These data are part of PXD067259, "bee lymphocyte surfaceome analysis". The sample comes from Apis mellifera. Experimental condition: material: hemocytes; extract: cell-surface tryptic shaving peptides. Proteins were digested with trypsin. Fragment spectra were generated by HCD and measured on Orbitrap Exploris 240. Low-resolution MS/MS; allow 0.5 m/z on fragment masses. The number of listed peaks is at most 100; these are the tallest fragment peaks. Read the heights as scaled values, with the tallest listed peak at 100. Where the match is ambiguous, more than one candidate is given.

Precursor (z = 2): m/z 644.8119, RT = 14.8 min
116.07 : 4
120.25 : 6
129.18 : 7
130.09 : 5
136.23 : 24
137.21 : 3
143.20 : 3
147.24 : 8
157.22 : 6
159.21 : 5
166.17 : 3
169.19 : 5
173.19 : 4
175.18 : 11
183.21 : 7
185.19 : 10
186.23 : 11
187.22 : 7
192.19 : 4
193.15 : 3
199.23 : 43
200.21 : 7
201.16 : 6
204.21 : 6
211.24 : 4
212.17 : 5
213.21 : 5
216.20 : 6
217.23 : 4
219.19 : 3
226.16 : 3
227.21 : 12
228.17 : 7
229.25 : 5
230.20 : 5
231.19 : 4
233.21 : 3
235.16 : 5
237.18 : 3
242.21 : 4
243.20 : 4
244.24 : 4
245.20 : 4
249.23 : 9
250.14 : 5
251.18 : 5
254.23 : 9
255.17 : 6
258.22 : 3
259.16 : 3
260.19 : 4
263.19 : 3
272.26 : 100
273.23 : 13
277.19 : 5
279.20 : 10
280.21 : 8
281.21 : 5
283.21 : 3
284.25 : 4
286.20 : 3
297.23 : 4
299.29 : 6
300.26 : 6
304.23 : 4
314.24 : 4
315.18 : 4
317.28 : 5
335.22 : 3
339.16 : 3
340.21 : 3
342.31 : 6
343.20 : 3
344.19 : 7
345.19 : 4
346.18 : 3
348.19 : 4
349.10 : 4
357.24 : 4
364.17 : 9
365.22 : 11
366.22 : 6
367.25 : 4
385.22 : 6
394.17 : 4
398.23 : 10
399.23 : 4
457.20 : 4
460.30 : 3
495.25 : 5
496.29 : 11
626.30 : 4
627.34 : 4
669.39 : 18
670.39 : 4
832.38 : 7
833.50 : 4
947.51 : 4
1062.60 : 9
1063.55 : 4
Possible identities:
  LIDDYPANDPR (confidence 0.99)
Mods: none
Elemental formula: C56H85N15O20
Precursor error: -0.2 ppm
Matched intensity: 38%
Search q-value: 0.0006
Taxon: Apis mellifera
Observed mass: 1287.609 Da
Cleavage: one end was not made by the enzyme
Order not shown by the fragments: P6-D9
Ions assigned:
- 136.23: imm(Y)
- 175.18: y1
- 199.23: a2
- 227.21: b2
- 254.23: y2-H2O
- 272.26: y2
- 314.24: a3
- 342.31: b3
- 457.20: b4
- 669.39: y6
- 670.39: y6 isotope
- 832.38: y7
- 833.50: y7 isotope
- 947.51: y8
- 1062.60: y9
- 1063.55: y9 isotope